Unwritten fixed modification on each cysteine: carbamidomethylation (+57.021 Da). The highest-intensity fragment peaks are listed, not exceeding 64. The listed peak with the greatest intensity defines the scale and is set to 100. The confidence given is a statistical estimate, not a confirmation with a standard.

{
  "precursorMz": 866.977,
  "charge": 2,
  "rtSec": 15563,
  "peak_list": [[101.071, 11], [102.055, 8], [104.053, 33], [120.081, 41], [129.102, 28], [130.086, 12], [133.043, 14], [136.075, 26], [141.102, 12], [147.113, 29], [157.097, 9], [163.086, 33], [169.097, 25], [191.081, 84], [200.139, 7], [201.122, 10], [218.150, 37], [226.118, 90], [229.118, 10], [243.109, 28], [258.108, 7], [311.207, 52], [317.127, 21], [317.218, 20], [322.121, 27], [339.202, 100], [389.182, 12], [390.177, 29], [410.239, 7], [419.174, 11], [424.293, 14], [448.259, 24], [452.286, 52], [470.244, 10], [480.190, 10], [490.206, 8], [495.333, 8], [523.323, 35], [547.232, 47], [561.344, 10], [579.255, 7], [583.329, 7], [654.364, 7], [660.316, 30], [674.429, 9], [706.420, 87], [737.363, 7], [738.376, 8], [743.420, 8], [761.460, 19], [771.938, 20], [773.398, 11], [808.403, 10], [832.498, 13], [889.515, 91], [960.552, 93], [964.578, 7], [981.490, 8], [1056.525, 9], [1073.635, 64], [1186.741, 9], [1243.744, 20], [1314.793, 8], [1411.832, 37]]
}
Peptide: [Carbamyl]-FMPAGLIAGASLLMVAK
Confidence in the match: almost certain, 99%
Modifications: carbamylation on the N-terminus | Chemical formula: C79H133N19O20S2 | Theoretical neutral mass: 1731.9416 Da | Explained intensity: 77% | Bonds covered: 16 of 16 | Neutral mass: 1731.939 Da | Order not fixed by the main ion series: none
Annotation: y1 at 147.113, y2 at 218.150, y3 at 317.218, y4 at 448.259, y5 at 561.344, y6 at 674.429, y7 at 761.460, y8 at 832.498, y9 at 889.515, y10 at 960.552, y11 at 1073.635, y13 at 1243.744, y15 at 1411.832, y15(2+) at 706.420, y16(2+) at 771.938, b1 at 191.081, b2 at 322.121, b3 at 419.174, b4 at 490.206, b5 at 547.232, b6 at 660.316, b7 at 773.398, y1-18 at 129.102, y1-17 at 130.086, y2-18 at 200.139, y2-17 at 201.122, a1 at 163.086, internal-PA-28 at 141.102, internal-PA at 169.097, internal-PAG at 226.118, internal-PAGL at 339.202, internal-PAGLI at 452.286, internal-PAGLIA at 523.323, immonium M at 104.053, immonium F at 120.081

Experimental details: Species: Homo sapiens. Experimental condition: material: cell line; strain: 59M. The digestion used trypsin. The peptide ions were fragmented by HCD.